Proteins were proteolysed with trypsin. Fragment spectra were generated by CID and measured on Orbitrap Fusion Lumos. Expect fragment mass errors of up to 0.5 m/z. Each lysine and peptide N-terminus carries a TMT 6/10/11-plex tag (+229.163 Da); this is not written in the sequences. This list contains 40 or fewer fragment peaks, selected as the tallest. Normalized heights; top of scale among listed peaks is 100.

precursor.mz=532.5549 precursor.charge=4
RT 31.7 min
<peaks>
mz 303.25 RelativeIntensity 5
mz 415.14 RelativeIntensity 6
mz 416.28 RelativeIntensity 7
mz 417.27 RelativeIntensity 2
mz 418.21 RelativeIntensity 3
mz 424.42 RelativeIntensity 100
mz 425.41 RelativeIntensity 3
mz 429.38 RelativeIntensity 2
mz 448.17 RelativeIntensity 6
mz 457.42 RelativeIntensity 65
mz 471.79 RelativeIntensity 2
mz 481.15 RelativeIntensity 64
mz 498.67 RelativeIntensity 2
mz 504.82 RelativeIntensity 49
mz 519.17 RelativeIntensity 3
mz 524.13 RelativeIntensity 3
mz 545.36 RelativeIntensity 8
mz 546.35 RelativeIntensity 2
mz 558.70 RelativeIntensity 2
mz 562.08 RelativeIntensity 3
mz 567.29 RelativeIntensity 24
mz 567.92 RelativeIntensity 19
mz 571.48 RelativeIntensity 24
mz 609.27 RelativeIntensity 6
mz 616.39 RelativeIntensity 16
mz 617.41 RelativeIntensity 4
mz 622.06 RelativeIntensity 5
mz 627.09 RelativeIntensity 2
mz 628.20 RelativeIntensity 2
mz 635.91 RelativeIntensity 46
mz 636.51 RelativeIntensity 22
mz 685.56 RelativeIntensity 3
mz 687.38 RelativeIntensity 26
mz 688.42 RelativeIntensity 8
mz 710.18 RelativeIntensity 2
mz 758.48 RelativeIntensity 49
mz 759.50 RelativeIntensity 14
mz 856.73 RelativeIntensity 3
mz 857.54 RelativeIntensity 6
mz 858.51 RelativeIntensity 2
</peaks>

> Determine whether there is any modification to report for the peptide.
No modification to report.

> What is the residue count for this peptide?
The peptide has 18 residues.

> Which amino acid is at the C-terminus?
Residue: arginine (R).

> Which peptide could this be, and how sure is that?
RFGTVLTEHVAAAELGAR
Posterior probability: 0.99

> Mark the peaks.
303.25 [y3], 416.28 [y4], 417.27 [y4 isotope], 424.42 [b9³⁺], 429.38 [y9²⁺], 457.42 [b10³⁺], 481.15 [b11³⁺], 504.82 [b12³⁺], 545.36 [y5], 546.35 [y5 isotope], 567.29 [b8²⁺], 571.48 [b14³⁺], 616.39 [y6], 617.41 [y6 isotope], 635.91 [b9²⁺], 685.56 [b10²⁺], 687.38 [y7], 688.42 [y7 isotope], 758.48 [y8], 759.50 [y8 isotope], 856.73 [b14²⁺], 857.54 [y9], 858.51 [y9 isotope]

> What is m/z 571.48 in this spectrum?
Ion: b14³⁺. m/z: 571.48. Corresponds to the first 14 residues (RFGTVLTEHVAAAE), charge 3+.

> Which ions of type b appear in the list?
b8, b9, b10, b11, b12 and b14.

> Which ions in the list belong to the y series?
y3, y4, y5, y6, y7, y8 and y9.

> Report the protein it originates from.
5-hydroxymethyl-dUMP N-hydrolase (DNPH1, O43598), residues 48 to 65.